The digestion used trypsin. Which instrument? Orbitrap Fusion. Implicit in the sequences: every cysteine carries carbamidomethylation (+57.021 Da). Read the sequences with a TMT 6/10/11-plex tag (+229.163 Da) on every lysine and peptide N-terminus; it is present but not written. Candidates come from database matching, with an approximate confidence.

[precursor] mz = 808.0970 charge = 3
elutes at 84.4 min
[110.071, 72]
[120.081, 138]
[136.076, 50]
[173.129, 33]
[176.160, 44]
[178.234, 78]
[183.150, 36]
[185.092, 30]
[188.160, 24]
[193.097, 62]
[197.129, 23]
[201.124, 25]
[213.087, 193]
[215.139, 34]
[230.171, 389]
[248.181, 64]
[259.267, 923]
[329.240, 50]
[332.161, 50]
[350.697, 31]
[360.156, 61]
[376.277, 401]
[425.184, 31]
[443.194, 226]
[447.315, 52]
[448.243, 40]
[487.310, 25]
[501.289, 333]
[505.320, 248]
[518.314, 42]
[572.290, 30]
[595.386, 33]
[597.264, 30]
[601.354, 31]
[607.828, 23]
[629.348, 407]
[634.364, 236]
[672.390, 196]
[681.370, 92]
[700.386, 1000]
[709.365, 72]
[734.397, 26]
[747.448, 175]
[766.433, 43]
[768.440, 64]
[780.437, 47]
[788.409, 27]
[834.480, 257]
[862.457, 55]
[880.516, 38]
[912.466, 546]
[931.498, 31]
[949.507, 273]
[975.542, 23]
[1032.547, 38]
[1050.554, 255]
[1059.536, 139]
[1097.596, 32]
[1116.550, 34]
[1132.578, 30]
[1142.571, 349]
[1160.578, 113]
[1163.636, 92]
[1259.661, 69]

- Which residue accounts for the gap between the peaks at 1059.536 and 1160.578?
  gap=101.042; residue=threonine (T); residue mass=101.048

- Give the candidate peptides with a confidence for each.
  VGDQAPDFTVLTN[+0.9840]SLEEK (prob. 0.99)

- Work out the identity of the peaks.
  {"imm F": 120.08, "int(TV-28)": 173.13, "int(PD-28)": 185.09, "int(LT-18)": 197.13, "int(TV)": 201.12, "int(PD)": 213.09, "int(LT)": 215.14, "tag ion": 230.17, "b1": 329.24, "int(PDF)": 360.16, "y1": 376.28, "y2-18": 487.31, "b3": 501.29, "y2": 505.32, "a4": 601.35, "b4": 629.35, "y3": 634.36, "a5": 672.39, "b5": 700.39, "y4": 747.45, "y5": 834.48, "b7": 912.47, "y6-18": 931.50, "y6": 949.51, "y7-18": 1032.55, "y7": 1050.55, "b8": 1059.54, "b9-18": 1142.57, "b9": 1160.58, "y8": 1163.64, "b10": 1259.66}

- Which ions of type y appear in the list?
  y1, y2, y3, y4, y5, y6, y7 and y8.